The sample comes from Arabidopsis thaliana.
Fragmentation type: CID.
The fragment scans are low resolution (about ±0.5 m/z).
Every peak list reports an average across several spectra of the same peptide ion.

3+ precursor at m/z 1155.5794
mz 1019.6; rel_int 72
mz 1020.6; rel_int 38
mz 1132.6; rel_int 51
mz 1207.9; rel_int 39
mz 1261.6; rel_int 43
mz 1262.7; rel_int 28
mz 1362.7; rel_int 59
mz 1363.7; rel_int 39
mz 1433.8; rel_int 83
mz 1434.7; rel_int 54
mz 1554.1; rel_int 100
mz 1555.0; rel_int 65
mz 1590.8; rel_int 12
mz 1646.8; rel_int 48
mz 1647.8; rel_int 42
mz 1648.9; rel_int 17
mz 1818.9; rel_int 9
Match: [iTRAQ4plex]-SAEYM[Oxidation]THAPLGSLNSVGGVATEINAVNYVSPR (highly likely, 90%)
Modified residues: an iTRAQ 4-plex tag on the N-terminus and oxidation on M5 | Molecular formula: C147[13C]3H238N41[15N]O50S | Monoisotopic mass: 3463.7164 Da | Bond coverage: 7 of 31 | Source protein: Photosystem II CP43 reaction center protein (psbC, P56778) | Protein's organism: Arabidopsis thaliana | Order not shown by the fragments: S1-A8, P9-V16, G17-V19, T21-E22, N24-V29, S30-R32
Peaks accounted for:
1019.6 → y9
1132.6 → y10
1362.7 → y12
1433.8 → y13
1646.8 → y16
1207.9 → y24²⁺
1818.9 → b16
1554.1 → b29²⁺
1261.6 → y11 or b10
1020.6 → y9 iso1
1363.7 → y12 iso1
1434.7 → y13 iso1
1647.8 → y16 iso1